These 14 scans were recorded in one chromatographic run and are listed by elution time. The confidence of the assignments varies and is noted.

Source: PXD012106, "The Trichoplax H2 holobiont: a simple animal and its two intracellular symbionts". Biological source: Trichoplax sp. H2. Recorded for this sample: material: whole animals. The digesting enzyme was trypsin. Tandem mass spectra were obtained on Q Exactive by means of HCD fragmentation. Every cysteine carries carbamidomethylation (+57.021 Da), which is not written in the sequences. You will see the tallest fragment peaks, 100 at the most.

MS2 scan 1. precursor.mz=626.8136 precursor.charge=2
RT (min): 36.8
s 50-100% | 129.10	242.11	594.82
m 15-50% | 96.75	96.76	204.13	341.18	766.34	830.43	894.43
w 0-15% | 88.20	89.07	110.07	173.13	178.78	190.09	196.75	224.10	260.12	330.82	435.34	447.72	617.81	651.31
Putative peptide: ASTVKDVM(ox)NSGK, fairly high
Elemental formula: C50H89N15O20S | Bonds covered: 5 of 11
Fragment annotation:
* 129.10 = y1-H2O
* 594.82 = parent-CH4SO^2
* 242.11 = b3-H2O
* 766.34 = y7
* 894.43 = y8
* 830.43 = y8-CH4SO
* 204.13 = y2
* 341.18 = b4-H2O
* 651.31 = y6
* 260.12 = b3
* 447.72 = y8^2
* 617.81 = parent-H2O^2

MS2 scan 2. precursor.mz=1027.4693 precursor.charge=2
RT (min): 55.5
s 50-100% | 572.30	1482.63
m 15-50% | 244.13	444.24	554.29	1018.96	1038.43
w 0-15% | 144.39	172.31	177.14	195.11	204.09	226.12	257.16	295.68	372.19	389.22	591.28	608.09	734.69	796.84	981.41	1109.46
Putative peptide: VTDKQPEFAGSDTSSDQNK, fairly high
Elemental formula: C84H132N24O36 | Bonds covered: 7 of 18
Fragment annotation:
* 572.30 = b5
* 1482.63 = y14
* 244.13 = y2-NH3
* 554.29 = b5-H2O
* 444.24 = b4
* 1038.43 = y10
* 1018.96 = parent-NH3^2
* 1109.46 = y11
* 372.19 = y3-NH3
* 226.12 = internal-QP
* 389.22 = y3
* 257.16 = internal-KQ
* 981.41 = y9
* 591.28 = y5
* 796.84 = y15-H2O^2

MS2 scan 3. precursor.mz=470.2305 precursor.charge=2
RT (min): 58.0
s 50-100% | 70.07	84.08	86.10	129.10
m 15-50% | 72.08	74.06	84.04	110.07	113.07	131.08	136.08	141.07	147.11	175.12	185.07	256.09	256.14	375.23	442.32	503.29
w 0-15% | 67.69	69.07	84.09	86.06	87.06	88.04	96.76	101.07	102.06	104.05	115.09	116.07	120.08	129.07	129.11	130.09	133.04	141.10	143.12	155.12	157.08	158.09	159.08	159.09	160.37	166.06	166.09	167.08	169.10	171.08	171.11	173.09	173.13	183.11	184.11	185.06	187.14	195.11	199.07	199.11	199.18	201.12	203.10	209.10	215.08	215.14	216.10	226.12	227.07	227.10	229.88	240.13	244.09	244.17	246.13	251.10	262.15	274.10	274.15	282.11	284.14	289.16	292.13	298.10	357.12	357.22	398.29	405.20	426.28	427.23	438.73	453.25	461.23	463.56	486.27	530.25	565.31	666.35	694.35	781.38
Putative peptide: GTDYQLSR, high
Elemental formula: C39H62N12O15 | Bonds covered: 6 of 7
Fragment annotation:
* 86.10 = Imm-L/I
* 175.12 = y1
* 74.06 = Imm-T
* 131.08 = a2
* 136.08 = Imm-Y
* 503.29 = y4
* 84.04 = Imm-Q-NH3
* 141.07 = b2-H2O
* 375.23 = y3
* 256.09 = b3-H2O
* 159.08 = b2
* 101.07 = Imm-Q
* 666.35 = y5
* 262.15 = y2
* 88.04 = Imm-D
* 781.38 = y6
* 274.10 = b3
* 486.27 = y4-NH3
* 357.22 = y3-H2O
* 158.09 = y1-NH3

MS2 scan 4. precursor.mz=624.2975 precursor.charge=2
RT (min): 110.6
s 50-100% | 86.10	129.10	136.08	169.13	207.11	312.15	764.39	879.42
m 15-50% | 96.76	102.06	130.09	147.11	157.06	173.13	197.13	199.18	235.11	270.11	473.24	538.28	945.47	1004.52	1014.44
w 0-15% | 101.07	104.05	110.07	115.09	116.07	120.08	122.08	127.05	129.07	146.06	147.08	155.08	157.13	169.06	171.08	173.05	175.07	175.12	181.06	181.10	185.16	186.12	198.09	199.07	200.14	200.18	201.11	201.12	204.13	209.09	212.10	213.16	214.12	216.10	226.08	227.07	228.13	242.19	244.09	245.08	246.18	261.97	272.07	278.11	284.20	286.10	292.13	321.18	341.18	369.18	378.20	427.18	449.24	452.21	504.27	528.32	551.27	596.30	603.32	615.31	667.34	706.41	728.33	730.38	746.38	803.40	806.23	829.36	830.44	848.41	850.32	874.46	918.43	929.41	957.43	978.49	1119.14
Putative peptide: GDPVDPAFASSGK, high
Elemental formula: C54H82N14O20 | Bonds covered: 11 of 12
Fragment annotation:
* 312.15 = internal-DPV
* 764.39 = y8
* 879.42 = y9
* 129.10 = y1-H2O
* 147.11 = y1
* 538.28 = y11^2
* 270.11 = b3
* 130.09 = y1-NH3
* 449.24 = y5
* 341.18 = a4
* 120.08 = Imm-F
* 186.12 = y2-H2O
* 173.05 = b2
* 978.49 = y10
* 596.30 = y6
* 378.20 = y4
* 204.13 = y2
* 746.38 = y8-H2O
* 957.43 = b10
* 667.34 = y7
* 369.18 = b4
* 427.18 = internal-DPVD

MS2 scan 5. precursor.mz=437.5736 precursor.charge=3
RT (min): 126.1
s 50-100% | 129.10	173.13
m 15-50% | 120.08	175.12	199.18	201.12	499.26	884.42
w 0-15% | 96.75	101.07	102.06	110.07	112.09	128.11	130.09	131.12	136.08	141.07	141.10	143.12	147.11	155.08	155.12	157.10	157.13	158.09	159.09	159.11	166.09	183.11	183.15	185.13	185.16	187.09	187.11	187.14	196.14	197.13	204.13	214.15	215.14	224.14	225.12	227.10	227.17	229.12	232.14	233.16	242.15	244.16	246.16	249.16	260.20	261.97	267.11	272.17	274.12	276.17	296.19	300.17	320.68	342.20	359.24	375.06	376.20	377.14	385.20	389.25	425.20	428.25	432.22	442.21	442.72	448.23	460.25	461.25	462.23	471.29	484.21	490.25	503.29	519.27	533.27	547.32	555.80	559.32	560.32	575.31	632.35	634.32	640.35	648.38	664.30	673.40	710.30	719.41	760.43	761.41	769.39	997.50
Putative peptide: SLILDEHNITR, high
Elemental formula: C56H95N17O19 | Bonds covered: 9 of 10
Fragment annotation:
* 173.13 = a2
* 201.12 = b2
* 499.26 = y8^2
* 175.12 = y1
* 884.42 = y7
* 442.72 = y7^2
* 503.29 = y4
* 110.07 = Imm-H
* 555.80 = y9^2
* 376.20 = y6-H2O^2
* 640.35 = y5
* 183.11 = b2-H2O
* 320.68 = y5^2
* 769.39 = y6
* 102.06 = Imm-E
* 276.17 = y2
* 342.20 = internal-ILD
* 385.20 = y6^2
* 389.25 = y3
* 997.50 = y8
* 296.19 = b3-H2O
* 158.09 = y1-NH3
* 490.25 = y8-H2O^2
* 112.09 = Imm-R-NH3

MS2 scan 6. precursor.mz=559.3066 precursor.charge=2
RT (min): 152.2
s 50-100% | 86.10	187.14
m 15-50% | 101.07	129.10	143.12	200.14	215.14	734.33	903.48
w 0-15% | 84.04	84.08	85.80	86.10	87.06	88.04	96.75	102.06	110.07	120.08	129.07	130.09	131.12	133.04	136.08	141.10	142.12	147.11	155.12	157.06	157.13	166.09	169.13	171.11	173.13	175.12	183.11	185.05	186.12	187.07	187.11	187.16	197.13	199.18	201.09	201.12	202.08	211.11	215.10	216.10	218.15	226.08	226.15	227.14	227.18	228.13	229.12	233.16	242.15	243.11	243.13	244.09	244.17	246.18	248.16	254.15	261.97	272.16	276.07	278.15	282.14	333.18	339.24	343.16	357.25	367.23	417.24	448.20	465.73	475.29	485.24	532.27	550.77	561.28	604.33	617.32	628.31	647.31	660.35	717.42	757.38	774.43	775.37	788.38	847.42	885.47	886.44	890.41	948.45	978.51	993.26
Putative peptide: TIEGLENLTK, high
Elemental formula: C48H84N12O18 | Bonds covered: 7 of 9
Fragment annotation:
* 86.10 = Imm-L/I
* 187.14 = a2
* 129.10 = y1-H2O
* 215.14 = b2
* 903.48 = y8
* 147.11 = y1
* 84.08 = Imm-K-NH3
* 84.04 = Imm-E-H2O
* 774.43 = y7
* 102.06 = Imm-E
* 130.09 = y1-NH3
* 87.06 = Imm-N
* 197.13 = b2-H2O
* 604.33 = y5
* 475.29 = y4
* 885.47 = y8-H2O
* 248.16 = y2
* 717.42 = y6
Likely also present: GLTLSDDLER/2 at m/z 559.79, with b2 171.11, y1 175.12, b3 272.16, y3 417.24, y4 532.27, y6 734.33, y7 847.42, y8 948.45

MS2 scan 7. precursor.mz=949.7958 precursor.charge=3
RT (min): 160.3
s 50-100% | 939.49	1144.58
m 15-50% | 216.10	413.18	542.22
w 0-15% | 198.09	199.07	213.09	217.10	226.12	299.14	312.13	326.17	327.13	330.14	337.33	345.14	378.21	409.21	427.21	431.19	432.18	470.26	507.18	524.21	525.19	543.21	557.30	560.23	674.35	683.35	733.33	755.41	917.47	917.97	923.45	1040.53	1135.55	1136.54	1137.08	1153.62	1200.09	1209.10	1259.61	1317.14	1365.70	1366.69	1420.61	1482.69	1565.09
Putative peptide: NTNTEPELDRSPQPDLTPSPTSPPTR, fairly high
Elemental formula: C119H191N35O46 | Bonds covered: 11 of 25
Fragment annotation:
* 1144.58 = y21^2
* 939.49 = y9
* 216.10 = b2
* 413.18 = b4-H2O
* 542.22 = b5-H2O
* 378.21 = y7^2
* 1040.53 = y10
* 1153.62 = y11
* 1209.10 = y22^2
* 560.23 = b5
* 326.17 = internal-PDL
* 213.09 = internal-PD
* 1365.70 = y13
* 431.19 = b4
* 755.41 = y7
* 1482.69 = b13
* 683.35 = y13^2
* 327.13 = internal-NTE-H2O
* 543.21 = b5-NH3
* 733.33 = b13-NH3^2
* 198.09 = b2-H2O
* 1259.61 = y23^2
* 557.30 = y5
* 917.47 = y17^2
* 199.07 = b2-NH3
* 345.14 = internal-NTE
* 312.13 = b3-H2O
* 1200.09 = y22-H2O^2
* 330.14 = b3
* 226.12 = internal-PQ
* 674.35 = y13-H2O^2

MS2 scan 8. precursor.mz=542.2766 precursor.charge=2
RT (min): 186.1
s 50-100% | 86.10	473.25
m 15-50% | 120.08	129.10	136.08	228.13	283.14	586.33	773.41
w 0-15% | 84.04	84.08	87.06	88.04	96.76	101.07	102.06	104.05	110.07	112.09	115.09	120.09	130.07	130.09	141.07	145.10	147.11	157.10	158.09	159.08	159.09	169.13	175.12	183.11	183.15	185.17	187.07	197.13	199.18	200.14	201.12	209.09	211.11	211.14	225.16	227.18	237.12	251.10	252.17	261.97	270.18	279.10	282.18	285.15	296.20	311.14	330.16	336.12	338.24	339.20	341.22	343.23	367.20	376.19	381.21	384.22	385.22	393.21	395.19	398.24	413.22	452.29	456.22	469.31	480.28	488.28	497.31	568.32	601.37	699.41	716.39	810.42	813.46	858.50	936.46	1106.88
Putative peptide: FYGDLLAER, high
Elemental formula: C50H74N12O15 | Bonds covered: 5 of 8
Fragment annotation:
* 86.10 = Imm-L/I
* 120.08 = Imm-F
* 136.08 = Imm-Y
* 283.14 = a2
* 773.41 = y7
* 175.12 = y1
* 601.37 = y5
* 199.18 = internal-LL-CO
* 84.04 = Imm-E-H2O
* 102.06 = Imm-E
* 311.14 = b2
* 336.12 = internal-YGD
* 488.28 = y4
* 227.18 = internal-LL
* 158.09 = y1-NH3
* 88.04 = Imm-D
* 112.09 = Imm-R-NH3
* 716.39 = y6
Likely also present: GVINILPGSGR/2 at m/z 541.82, with b2 157.10, b3 270.18, y4 376.19, b4 384.22, y5 473.25, b5 497.31, y6 586.33, y7 699.41, y8 813.46

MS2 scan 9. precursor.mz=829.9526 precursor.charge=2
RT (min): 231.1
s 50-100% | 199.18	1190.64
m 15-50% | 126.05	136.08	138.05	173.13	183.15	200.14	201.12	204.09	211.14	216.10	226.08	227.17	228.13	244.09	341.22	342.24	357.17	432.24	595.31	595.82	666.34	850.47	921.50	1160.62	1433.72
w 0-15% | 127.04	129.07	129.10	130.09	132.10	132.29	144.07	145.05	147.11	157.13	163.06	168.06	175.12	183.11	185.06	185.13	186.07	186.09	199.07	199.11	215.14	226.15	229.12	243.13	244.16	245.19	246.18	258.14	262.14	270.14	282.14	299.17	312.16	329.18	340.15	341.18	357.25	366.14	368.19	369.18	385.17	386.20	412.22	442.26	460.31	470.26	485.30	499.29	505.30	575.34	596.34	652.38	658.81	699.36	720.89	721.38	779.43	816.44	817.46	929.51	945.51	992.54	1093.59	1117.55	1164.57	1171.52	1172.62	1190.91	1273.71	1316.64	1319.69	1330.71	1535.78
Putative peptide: SIQGLSQQEIDTLVK, high
Elemental formula: C71H123N19O26 | Bonds covered: 10 of 14
Fragment annotation:
* 173.13 = a2
* 1160.62 = y10
* 201.12 = b2
* 342.24 = y3-NH3
* 1330.71 = y12
* 147.11 = y1
* 386.20 = b4
* 129.10 = y1-H2O
* 460.31 = y4
* 575.34 = y5
* 368.19 = b4-H2O
* 945.51 = y8
* 130.09 = y1-NH3
* 329.18 = b3
* 817.46 = y7
* 246.18 = y2
* 312.16 = b3-NH3
* 721.38 = y13-NH3^2
* 720.89 = y13-H2O^2
* 1273.71 = y11
* 369.18 = b4-NH3
* 183.11 = b2-H2O
* 499.29 = b5

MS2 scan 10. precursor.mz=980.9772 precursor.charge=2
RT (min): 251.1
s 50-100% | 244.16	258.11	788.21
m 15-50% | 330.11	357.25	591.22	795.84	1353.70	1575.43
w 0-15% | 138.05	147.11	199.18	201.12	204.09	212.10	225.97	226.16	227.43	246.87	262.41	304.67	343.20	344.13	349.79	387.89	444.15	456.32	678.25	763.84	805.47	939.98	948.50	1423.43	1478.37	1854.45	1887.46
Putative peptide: QAM(ox)NFSNM(ox)SLTTFVLPK, fairly high
Elemental formula: C86H137N21O27S2 | Bonds covered: 6 of 16
Fragment annotation:
* 244.16 = y2
* 357.25 = y3
* 591.22 = b5-NH3
* 330.11 = b3-NH3
* 1353.70 = y12
* 444.15 = b4-NH3
* 147.11 = y1
* 201.12 = internal-SL
* 226.16 = y2-H2O
* 456.32 = y4
* 805.47 = y7
* 678.25 = b6-NH3

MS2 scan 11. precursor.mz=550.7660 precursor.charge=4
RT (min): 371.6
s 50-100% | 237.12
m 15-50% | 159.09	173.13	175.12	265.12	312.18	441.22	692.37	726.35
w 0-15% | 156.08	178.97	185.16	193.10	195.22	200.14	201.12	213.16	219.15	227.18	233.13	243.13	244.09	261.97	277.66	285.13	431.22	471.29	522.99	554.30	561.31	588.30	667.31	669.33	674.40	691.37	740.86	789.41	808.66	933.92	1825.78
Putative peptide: TYENLVFHGQDGLGDIEHR, high
Elemental formula: C96H142N28O32 | Bonds covered: 9 of 18
Fragment annotation:
* 237.12 = a2
* 726.35 = y6
* 175.12 = y1
* 441.22 = y3
* 265.12 = b2
* 312.18 = y2
* 554.30 = y4
* 667.31 = y12^2
* 669.33 = y5
* 185.16 = internal-LV-CO
* 277.66 = y4^2
* 740.86 = y13^2
* 285.13 = internal-FH
* 244.09 = internal-EN
* 213.16 = internal-LV
* 243.13 = internal-IE

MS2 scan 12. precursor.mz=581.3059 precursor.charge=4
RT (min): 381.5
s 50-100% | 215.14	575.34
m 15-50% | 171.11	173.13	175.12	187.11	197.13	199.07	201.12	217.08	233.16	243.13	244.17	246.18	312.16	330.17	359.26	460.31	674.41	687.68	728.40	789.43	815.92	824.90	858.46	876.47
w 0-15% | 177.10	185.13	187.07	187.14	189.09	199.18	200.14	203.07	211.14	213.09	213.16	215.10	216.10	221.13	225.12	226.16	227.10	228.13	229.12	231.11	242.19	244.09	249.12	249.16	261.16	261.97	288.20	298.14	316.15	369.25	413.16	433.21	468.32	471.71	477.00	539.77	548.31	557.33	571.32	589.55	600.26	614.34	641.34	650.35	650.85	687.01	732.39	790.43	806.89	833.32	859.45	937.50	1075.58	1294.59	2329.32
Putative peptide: EILKDKFGIDASESDVDTIVK, fairly high
Elemental formula: C102H168N24O37 | Bonds covered: 8 of 20
Fragment annotation:
* 575.34 = y5
* 215.14 = a2
* 674.41 = y6
* 460.31 = y4
* 246.18 = y2
* 243.13 = b2
* 789.43 = y7
* 187.11 = internal-DV-CO
* 824.90 = b15^2
* 876.47 = y8
* 312.16 = internal-DTI-H2O
* 201.12 = internal-ID-CO
* 171.11 = internal-GI
* 858.46 = y8-H2O
* 217.08 = internal-SE
* 199.07 = internal-SE-H2O
* 359.26 = y3
* 330.17 = internal-DTI
* 650.85 = b12-H2O^2 M+1
* 557.33 = y5-H2O
* 650.35 = b12-H2O^2
* 225.12 = b2-H2O
* 229.12 = internal-ID
* 203.07 = internal-SD
* 859.45 = y8-NH3
* 242.19 = internal-LK
* 215.10 = internal-DV
* 213.16 = internal-IV
* 187.07 = internal-DA
* 433.21 = internal-FGID
* 189.09 = internal-SE-CO
* 298.14 = internal-VDT-H2O
* 316.15 = internal-VDT

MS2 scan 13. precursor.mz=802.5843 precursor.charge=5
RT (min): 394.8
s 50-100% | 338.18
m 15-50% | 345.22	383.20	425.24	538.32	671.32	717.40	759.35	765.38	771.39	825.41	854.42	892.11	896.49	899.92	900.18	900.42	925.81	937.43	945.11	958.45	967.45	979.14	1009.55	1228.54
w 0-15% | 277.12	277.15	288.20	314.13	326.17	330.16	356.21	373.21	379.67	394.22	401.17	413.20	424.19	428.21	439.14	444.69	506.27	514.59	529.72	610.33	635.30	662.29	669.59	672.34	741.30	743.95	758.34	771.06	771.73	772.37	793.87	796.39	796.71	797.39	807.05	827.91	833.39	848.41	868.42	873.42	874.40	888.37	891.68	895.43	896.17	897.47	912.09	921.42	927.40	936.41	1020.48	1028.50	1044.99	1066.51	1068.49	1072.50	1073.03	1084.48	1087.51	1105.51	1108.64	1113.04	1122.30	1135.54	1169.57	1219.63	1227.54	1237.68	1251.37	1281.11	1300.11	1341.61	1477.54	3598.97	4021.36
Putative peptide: VSPEPSTDNFCTISYGENDKLLPGHALVSDPSKDYR, fairly high
Elemental formula: C174H266N46O61S | Bonds covered: 13 of 35
Fragment annotation:
* 338.18 = y2
* 854.42 = y23^3
* 771.39 = y14^2
* 765.38 = y6
* 892.11 = y24^3
* 383.20 = y6^2
* 925.81 = y25^3
* 967.45 = y8
* 825.41 = y22^3
* 979.14 = y26^3
* 1066.51 = y9
* 428.21 = internal-DPSK
* 413.20 = b4
* 401.17 = internal-PSTD
* 314.13 = internal-SPE
* 927.40 = b9
* 514.59 = y14^3
* 771.06 = y21^3

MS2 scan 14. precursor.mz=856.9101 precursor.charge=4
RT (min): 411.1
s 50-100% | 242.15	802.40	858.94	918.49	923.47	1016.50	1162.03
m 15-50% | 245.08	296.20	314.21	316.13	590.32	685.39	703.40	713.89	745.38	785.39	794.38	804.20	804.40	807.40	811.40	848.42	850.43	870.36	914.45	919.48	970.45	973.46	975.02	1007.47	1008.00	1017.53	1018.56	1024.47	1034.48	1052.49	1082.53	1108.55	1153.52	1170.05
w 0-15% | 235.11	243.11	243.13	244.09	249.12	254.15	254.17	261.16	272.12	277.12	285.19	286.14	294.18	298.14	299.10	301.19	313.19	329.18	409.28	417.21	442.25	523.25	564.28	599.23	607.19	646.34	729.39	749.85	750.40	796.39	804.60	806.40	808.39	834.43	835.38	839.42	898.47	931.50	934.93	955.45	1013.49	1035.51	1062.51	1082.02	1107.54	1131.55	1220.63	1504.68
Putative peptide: IISIGEDNM(ox)ICMWEINTENQVSQLGETKR, medium; IISIGEDNMICM(ox)WEINTENQVSQLGETKR, very low
Fragment annotation for the leading candidate:
* 858.94 = y15^2
* 1016.50 = y17^2
* 918.49 = y8
* 802.40 = y14^2
* 923.47 = y16^2
* 1162.03 = y19^2
* 590.32 = y5
* 296.20 = b3-H2O
* 745.38 = y13^2
* 703.40 = y6
* 314.21 = b3
* 1153.52 = y19-NH3^2
* 685.39 = y6-H2O
* 850.43 = y15-NH3^2
* 914.45 = y16-H2O^2
* 1082.02 = y18^2
* 607.19 = internal-CMWE
* 409.28 = b4-H2O
* 329.18 = internal-INT